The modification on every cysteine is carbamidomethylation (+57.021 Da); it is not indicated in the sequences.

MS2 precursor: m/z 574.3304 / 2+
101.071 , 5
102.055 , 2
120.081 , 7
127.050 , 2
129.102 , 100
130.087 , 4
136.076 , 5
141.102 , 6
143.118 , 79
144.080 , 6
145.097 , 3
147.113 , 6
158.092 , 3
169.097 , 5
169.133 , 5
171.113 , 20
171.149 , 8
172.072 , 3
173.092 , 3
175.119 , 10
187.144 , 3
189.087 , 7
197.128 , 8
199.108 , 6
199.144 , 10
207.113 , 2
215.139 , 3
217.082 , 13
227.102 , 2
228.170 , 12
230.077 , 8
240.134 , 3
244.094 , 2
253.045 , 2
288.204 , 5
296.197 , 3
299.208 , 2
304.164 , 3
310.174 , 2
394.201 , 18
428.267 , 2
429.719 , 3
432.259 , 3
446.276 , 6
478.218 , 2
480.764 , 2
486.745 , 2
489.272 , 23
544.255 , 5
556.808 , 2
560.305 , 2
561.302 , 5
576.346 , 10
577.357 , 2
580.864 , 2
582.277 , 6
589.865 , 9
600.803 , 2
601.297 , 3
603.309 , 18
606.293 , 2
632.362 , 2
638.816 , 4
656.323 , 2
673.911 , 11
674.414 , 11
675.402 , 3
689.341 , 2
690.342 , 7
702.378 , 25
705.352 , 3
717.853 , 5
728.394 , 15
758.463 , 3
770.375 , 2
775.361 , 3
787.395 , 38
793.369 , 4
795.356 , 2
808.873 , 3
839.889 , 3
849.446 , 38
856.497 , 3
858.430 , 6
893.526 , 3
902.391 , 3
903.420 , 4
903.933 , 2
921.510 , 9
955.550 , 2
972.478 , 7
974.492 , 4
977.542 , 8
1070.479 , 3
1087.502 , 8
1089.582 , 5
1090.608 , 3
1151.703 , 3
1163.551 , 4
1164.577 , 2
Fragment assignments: [(175.119, "y_1"), (288.204, "y_2"), (603.309, "y_5"), (702.378, "y_6"), (849.446, "y_7"), (977.542, "y_8"), (489.272, "y_8++"), (171.113, "b_2"), (299.208, "b_3"), (446.276, "b_4"), (158.092, "y_1-NH3"), (480.764, "y_8-NH3++"), (428.267, "b_4-H2O"), (143.118, "a_2"), (304.164, "FVG internal"), (432.259, "KFVG internal"), (102.055, "immonium E"), (120.081, "immonium F")]
Assignment: GIKFVGEEIR
Chance of being right: 90%
Modifications: none; Precursor error: +5.7 ppm; Bond coverage: 6 of 9; Observed mass: 1146.646 Da

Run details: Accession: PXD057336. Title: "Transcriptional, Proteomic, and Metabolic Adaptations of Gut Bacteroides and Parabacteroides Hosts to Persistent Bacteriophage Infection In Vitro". The study asks how gut Bacteroides and Parabacteroides hosts adapt to persistent phage infection (crAss-like and other phages), allowing phage and host to coexist. Four phage-host pairs were serially co-cultured with phage, or without phage as controls, for 5 days in FAB medium, with 4 biological replicates each. Cell pellets and culture supernatants were collected at mid-log phase on day 5 for proteomics. Protease used: trypsin. Spectra from Orbitrap Exploris 480, fragmentation method HCD.